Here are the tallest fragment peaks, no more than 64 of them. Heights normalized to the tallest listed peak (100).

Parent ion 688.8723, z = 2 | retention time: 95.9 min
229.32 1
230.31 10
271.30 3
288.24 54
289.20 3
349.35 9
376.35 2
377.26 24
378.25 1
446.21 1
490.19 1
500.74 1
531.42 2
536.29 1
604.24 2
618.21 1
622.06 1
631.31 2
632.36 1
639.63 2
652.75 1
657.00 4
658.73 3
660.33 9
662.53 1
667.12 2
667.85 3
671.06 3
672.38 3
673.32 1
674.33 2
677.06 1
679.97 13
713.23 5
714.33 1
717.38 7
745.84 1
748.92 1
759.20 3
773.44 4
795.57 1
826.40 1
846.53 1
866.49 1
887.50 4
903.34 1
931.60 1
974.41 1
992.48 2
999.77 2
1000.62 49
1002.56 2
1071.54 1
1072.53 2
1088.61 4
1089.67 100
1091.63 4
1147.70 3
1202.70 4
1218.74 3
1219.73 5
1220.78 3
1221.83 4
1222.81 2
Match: [+229.1629]-FPGQ[+0.9840]LNSDLR
Estimated confidence: 99%
Monoisotopic mass: 1375.7299 Da; Precursor mass error: +0.1 ppm; Bonds covered: 6 of 9; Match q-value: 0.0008; Order not fixed by the main ion series: P2-Q4, S7-D8
Ions assigned: 1089.67 is b8+ | 288.24 is y2+ | 1000.62 is y9+ | 377.26 is b1+ | 679.97 is prec-H2O++ | 660.33 is b4+ | 349.35 is a1+ | 717.38 is y6+ | 773.44 is b5+ | 1202.70 is b9+ | 887.50 is b6+ | 271.30 is y2-NH3+ | 378.25 is b1+ iso1

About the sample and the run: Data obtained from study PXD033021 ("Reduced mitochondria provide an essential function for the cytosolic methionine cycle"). The sample was prepared from Paratrimastix pyriformis. Conditions of this sample: material: cells; tmt channels: differential centrifugation subcellular fractions (LOPIT). Digestion of the proteins employed trypsin. The spectra come from Orbitrap Fusion, and fragmentation was by CID. Fragment m/z values are accurate only to about 0.5.